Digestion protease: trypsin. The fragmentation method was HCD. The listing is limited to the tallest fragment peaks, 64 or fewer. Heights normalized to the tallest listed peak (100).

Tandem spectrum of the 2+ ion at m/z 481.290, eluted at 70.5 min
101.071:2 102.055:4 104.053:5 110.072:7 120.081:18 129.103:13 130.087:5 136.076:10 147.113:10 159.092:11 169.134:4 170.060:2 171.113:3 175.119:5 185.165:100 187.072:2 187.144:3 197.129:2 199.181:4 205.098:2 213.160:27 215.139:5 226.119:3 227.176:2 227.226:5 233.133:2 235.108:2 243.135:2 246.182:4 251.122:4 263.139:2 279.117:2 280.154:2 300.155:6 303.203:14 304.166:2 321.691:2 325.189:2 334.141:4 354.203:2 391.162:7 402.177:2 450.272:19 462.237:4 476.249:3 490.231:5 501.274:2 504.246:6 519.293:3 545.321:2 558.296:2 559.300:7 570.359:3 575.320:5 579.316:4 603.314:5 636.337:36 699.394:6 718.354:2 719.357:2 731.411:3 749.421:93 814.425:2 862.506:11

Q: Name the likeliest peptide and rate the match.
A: VILGEFGVK (99%)

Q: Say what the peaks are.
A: 102.055 is imm. E | 120.081 is imm. F | 129.103 is y1-H2O | 130.087 is y1-NH3 | 147.113 is y1 | 171.113 is internal LG | 185.165 is a2 | 187.072 is internal GE | 199.181 is internal IL-CO | 205.098 is internal FG | 213.160 is b2 | 227.176 is internal IL | 246.182 is y2 | 300.155 is internal LGE | 303.203 is y3 | 304.166 is internal FGV | 334.141 is internal GEF | 391.162 is internal GEFG | 450.272 is y4 | 579.316 is y5 | 636.337 is y6 | 731.411 is y7-H2O | 749.421 is y7 | 862.506 is y8